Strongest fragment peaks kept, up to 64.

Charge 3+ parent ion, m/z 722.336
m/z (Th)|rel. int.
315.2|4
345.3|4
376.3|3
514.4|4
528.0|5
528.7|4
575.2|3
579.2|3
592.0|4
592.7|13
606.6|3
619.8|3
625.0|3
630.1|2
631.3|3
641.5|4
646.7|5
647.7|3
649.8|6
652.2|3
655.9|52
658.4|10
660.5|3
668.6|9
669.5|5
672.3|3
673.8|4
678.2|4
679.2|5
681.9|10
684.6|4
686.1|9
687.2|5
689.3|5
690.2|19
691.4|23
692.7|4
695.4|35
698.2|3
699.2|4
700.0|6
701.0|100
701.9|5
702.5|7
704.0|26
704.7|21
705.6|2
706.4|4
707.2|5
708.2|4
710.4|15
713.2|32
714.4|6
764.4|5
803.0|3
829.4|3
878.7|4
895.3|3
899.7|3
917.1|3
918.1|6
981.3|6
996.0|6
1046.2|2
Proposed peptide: [TMT6plex]-TSQLGSDHENTEEVSM[Oxidation]R 0.90
Mods: a TMT 6/10/11-plex tag on the N-terminus and oxidation on M16
Molecular formula: C83[13C]4H142N25[15N]O36S
Bond coverage: 2 of 16
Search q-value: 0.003
Precursor neutral mass: 2163.986 Da
Order taken from the database: T1-S6, D7-E9, N10-R17
Assigned peaks: 691.4 (b11-H2O^2+), 592.7 (b9^2+), 681.9 (y11^2+)

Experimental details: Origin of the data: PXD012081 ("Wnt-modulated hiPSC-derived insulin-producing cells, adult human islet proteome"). Derived from Homo sapiens. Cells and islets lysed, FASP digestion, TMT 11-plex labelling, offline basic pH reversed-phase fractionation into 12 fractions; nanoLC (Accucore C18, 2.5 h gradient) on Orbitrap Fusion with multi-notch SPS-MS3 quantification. Experimental condition: run type: fraction series; material: hiPSC-derived pancreatic endocrine cells and adult pancreatic islets (mixed in TMT pool); extract: basic pH reversed-phase peptide fraction. Proteolytic enzyme: trypsin. The measurements used Orbitrap Fusion as the mass spectrometer and CID for fragmentation. Low-resolution MS/MS; allow 0.5 m/z on fragment masses.